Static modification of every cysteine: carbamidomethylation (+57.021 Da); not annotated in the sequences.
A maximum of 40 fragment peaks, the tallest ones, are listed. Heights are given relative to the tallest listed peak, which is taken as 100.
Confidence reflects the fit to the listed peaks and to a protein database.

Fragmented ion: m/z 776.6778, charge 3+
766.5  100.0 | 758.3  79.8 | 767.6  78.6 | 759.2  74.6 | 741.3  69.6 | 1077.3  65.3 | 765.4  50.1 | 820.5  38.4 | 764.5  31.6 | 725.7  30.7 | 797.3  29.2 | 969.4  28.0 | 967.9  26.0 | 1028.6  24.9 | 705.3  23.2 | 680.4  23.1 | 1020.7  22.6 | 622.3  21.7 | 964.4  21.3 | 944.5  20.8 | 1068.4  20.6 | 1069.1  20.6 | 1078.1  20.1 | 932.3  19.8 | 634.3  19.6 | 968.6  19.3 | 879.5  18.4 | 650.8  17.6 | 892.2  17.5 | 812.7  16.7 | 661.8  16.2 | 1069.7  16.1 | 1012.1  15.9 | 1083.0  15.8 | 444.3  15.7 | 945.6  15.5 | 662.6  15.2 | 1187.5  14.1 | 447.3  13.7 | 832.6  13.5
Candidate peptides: {"M[+15.9949]DNVDNPIIIDQFYCDS[+27.9949]PK": "35%"}
Interpreted peaks:
766.5  100.0 <b13^2+> | 758.3  79.8 <unassigned> | 767.6  78.6 <unassigned> | 759.2  74.6 <unassigned> | 741.3  69.6 <unassigned> | 1077.3  65.3 <unassigned> | 765.4  50.1 <unassigned> | 820.5  38.4 <unassigned> | 764.5  31.6 <unassigned> | 725.7  30.7 <unassigned> | 797.3  29.2 <y6> | 969.4  28.0 <unassigned> | 967.9  26.0 <unassigned> | 1028.6  24.9 <b9> | 705.3  23.2 <b6> | 680.4  23.1 <unassigned> | 1020.7  22.6 <unassigned> | 622.3  21.7 <unassigned> | 964.4  21.3 <unassigned> | 944.5  20.8 <y7> | 1068.4  20.6 <unassigned> | 1069.1  20.6 <unassigned> | 1078.1  20.1 <unassigned> | 932.3  19.8 <unassigned> | 634.3  19.6 <y5> | 968.6  19.3 <unassigned> | 879.5  18.4 <unassigned> | 650.8  17.6 <y10^2+> | 892.2  17.5 <unassigned> | 812.7  16.7 <y13^2+> | 661.8  16.2 <unassigned> | 1069.7  16.1 <unassigned> | 1012.1  15.9 <unassigned> | 1083.0  15.8 <unassigned> | 444.3  15.7 <unassigned> | 945.6  15.5 <y7 13C> | 662.6  15.2 <unassigned> | 1187.5  14.1 <y9> | 447.3  13.7 <unassigned> | 832.6  13.5 <unassigned>

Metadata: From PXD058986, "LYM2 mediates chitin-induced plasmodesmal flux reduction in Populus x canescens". The sample material stems from Populus tremula x Populus alba. Recorded for this sample: strain: INRA 717-1B4; material: leaf; extract: chitin bead affinity pull-down, SDS-PAGE gel slice in-gel tryptic digest. The proteins were cleaved with trypsin. MS/MS acquired on LTQ Orbitrap Velos. The fragment scans are low resolution (about ±0.5 m/z).